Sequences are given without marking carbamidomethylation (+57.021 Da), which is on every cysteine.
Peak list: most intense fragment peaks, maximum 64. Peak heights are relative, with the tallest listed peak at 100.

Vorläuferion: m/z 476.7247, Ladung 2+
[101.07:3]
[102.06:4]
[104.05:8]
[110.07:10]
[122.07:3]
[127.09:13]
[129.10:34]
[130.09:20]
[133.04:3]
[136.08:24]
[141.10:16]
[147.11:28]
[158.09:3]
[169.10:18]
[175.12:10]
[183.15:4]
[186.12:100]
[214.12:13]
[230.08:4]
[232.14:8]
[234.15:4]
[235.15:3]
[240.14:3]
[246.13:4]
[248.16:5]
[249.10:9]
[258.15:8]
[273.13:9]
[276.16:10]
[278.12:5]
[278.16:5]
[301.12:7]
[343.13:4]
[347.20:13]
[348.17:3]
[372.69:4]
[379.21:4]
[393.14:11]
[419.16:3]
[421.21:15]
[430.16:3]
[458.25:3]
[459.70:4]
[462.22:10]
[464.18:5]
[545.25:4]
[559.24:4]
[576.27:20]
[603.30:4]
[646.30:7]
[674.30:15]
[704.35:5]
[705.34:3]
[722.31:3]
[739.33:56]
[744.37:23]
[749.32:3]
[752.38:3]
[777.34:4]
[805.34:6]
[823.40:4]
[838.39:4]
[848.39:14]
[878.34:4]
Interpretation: NVYNDAEK (very high)
PTMs: none
Elemental formula: C40H61N11O16
Calculated monoisotopic mass: 951.4298 Da
Bond coverage: 7 of 7
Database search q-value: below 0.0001
Observed mass: 951.435 Da
Annotated peaks:
mz,ion
186.12,a2
739.33,y6
129.10,y1-H2O
147.11,y1
136.08,imm Y
576.27,y5
130.09,y1-NH3
347.20,y3
214.12,b2
393.14,int YND
462.22,y4
276.16,y2
258.15,y2-H2O
301.12,int NDA
278.12,int YN
464.18,int YNDA
102.06,imm E
559.24,y5-NH3
230.08,int ND
838.39,y7
430.16,int NDAE
722.31,y6-NH3

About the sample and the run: The sample was prepared from Bombyx mori. Sample conditions: material: whole animal; time: egg, freshly laid (white); stage: egg. Digest: trypsin. Data were collected with HCD fragmentation on Orbitrap Exploris 480.